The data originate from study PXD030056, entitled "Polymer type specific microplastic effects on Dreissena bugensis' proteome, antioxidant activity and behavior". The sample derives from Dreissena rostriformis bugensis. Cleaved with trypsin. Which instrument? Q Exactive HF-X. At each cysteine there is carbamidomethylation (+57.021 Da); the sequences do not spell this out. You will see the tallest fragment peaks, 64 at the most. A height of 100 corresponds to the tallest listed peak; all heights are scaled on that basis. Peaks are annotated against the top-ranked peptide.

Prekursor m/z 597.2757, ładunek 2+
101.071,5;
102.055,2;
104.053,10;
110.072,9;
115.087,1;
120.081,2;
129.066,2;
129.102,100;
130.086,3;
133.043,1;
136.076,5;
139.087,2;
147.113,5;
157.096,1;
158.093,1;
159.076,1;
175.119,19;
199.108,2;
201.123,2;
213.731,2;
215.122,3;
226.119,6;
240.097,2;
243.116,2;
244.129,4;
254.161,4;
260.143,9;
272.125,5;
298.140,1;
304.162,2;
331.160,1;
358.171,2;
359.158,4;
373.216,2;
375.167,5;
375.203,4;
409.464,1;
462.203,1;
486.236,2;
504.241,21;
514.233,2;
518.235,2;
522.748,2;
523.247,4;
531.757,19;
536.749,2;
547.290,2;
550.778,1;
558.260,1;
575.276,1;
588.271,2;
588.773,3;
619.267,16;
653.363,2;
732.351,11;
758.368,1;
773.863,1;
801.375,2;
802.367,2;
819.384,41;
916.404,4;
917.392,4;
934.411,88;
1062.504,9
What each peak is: [(175.119, "y1+ +R"), (304.162, "y2+ +E"), (375.203, "y3+ +A"), (504.241, "y4+ +E"), (619.267, "y5+ +D"), (732.351, "y6+ +L"), (819.384, "y7+ +S"), (934.411, "y8+ +D"), (1062.504, "y9+ +K"), (531.757, "y9++"), (260.143, "b2+ +MK"), (375.167, "b3+ +D"), (462.203, "b4+ +S"), (158.093, "y1-NH3+"), (358.171, "y3-NH3+"), (801.375, "y7-H2O+"), (916.404, "y8-H2O+"), (917.392, "y8-NH3+"), (522.748, "y9-H2O++"), (523.247, "y9-NH3++"), (243.116, "b2-NH3+"), (558.260, "b5-NH3+"), (588.271, "precursor-H2O++"), (201.123, "internal SL"), (244.129, "internal KD"), (331.160, "internal KDS"), (102.055, "Imm-E"), (104.053, "Imm-M")]
Sequence: MKDSLDEAER (99%)
Mods: none
Calculated mass: 1192.5394 Da
Matched intensity: 60%
Observed mass: 1192.537 Da